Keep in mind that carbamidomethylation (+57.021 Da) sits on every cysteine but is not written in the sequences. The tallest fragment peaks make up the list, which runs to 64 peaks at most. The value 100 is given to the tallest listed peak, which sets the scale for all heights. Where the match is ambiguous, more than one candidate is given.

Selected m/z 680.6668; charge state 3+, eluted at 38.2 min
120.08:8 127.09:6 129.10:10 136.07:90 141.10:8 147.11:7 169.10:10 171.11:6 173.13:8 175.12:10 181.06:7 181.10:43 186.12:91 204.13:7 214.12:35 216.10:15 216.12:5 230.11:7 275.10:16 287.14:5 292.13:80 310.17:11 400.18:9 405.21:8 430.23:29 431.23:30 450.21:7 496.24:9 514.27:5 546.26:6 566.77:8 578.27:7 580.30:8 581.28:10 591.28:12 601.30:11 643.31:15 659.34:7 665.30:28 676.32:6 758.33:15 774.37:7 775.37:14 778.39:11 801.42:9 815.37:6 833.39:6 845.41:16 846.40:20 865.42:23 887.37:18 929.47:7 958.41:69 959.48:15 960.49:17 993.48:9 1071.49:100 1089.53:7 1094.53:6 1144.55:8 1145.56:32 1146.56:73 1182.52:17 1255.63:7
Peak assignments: 665.30 (y5); 865.42 (y7); 216.10 (b2); 601.30 (y5-CH4SO); 778.39 (y6); 175.12 (y1); 801.42 (y7-CH4SO); 993.48 (y8); 659.34 (p-CH4SO+++); 578.27 (y4); 450.21 (y3); 815.37 (b8-H2O); 1094.53 (y9); 833.39 (b8); 287.14 (b3); 514.27 (y4-CH4SO)
Likeliest peptide: SQAM[+15.9949]QLGTLTQSLSQM[+15.9949]QR, strong, 90%
Calculated mass: 2038.9776 Da; Precursor error: +0.5 ppm; Cleavages seen: 11 of 17; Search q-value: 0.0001; Protein's organism: Caenorhabditis elegans; Residues the ladder does not order: S1-Q2, M4-T8, M16-Q17

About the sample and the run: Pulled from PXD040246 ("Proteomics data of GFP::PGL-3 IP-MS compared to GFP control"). Taxonomy: Caenorhabditis elegans. Sample conditions: material: embryos; treatment: heat stress (26 °C); extract: GFP-Trap immunoprecipitation. Digested with trypsin. Run on Orbitrap Exploris 480, fragmented with HCD.